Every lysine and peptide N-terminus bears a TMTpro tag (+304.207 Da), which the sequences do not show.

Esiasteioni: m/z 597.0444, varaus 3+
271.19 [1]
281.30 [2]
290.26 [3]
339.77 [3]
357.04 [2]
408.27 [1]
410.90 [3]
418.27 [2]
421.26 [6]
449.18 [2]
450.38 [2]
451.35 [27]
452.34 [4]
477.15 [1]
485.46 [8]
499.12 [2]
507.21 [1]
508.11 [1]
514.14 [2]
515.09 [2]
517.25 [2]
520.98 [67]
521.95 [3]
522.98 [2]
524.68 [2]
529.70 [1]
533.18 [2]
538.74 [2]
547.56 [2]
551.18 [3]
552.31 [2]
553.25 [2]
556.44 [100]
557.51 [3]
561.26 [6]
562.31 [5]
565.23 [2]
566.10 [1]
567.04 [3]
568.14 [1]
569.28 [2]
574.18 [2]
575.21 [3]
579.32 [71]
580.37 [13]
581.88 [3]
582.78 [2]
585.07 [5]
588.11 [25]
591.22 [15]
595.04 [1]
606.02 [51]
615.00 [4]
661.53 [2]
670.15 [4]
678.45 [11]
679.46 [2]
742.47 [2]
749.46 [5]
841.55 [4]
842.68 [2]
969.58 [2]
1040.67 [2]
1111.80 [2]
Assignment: NLPLVQAAVQK - 99%
PTMs: only the fixed ones | Elemental formula: C69[13C]14H143N17[15N]4O21 | Calculated monoisotopic mass: 1788.1118 Da | Precursor mass error: -0.3 ppm | Matched intensity: 78% | Bonds covered: 7 of 10 | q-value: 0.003 | Source protein: Odorant-binding protein 44a, isoform A (Obp44a, Q7K084) | Residues: 132-142 | Protein's organism: Drosophila melanogaster
Interpreted peaks:
mz,ion
556.44,b_8²⁺
579.32,y_2
520.98,b_7²⁺
606.02,b_9²⁺
451.35,y_1
591.22,p-H2O³⁺
580.37,y_2 isotope
678.45,y_3
485.46,b_6²⁺
421.26,b_5²⁺
749.46,y_4
841.55,b_5
452.34,y_1 isotope
670.15,b_10²⁺
339.77,y_3²⁺
410.90,y_5²⁺
290.26,y_2²⁺
1111.80,b_8
742.47,b_4
842.68,b_5 isotope
679.46,y_3 isotope
1040.67,b_7
969.58,b_6

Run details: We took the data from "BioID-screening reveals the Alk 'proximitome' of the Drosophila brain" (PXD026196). The sample originates from Drosophila melanogaster. Sample details: material: larval brain; extract: streptavidin pull-down of biotinylated proteins. Proteins were subjected to digestion with trypsin. Measured on Orbitrap Fusion Lumos (CID). Expect fragment mass errors of up to 0.5 m/z.